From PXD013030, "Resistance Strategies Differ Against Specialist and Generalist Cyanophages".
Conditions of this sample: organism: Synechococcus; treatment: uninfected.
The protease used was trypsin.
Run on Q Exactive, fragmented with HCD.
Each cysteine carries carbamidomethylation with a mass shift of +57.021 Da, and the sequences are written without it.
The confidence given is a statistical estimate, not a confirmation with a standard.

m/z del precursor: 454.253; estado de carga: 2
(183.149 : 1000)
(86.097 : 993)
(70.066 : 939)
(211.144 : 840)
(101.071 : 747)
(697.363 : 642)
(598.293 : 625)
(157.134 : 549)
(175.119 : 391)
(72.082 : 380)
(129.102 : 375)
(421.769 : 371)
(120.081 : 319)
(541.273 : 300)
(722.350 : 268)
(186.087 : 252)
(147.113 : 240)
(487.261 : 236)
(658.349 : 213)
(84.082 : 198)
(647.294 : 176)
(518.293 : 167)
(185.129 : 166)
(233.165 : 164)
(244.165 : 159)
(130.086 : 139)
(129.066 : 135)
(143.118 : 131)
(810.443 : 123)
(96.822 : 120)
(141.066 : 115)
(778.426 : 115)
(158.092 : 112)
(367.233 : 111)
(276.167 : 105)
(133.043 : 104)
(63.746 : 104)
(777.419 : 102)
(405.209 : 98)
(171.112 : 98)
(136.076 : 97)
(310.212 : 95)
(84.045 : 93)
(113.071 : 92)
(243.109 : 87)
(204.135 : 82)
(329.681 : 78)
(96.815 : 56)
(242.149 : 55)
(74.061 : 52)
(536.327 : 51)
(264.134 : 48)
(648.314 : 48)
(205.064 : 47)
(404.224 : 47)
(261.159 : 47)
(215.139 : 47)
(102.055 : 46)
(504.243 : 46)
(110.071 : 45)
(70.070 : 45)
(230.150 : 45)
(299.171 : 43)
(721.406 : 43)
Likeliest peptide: PLVGPGPDR - 99%
Modified residues: none; Elemental formula: C40H66N12O12; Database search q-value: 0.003; Measured neutral mass: 906.491 Da
What each peak is:
imm(P)	70.07
imm(V)	72.08
imm(L/I)	86.10
y(1)-NH3+	158.09
y(1)+	175.12
a(2)+	183.15
b(2)+	211.14
b(3)+	310.21
b(4)+	367.23
y(5)+	541.27
y(6)+	598.29
y(7)+	697.36
y(8)+	810.44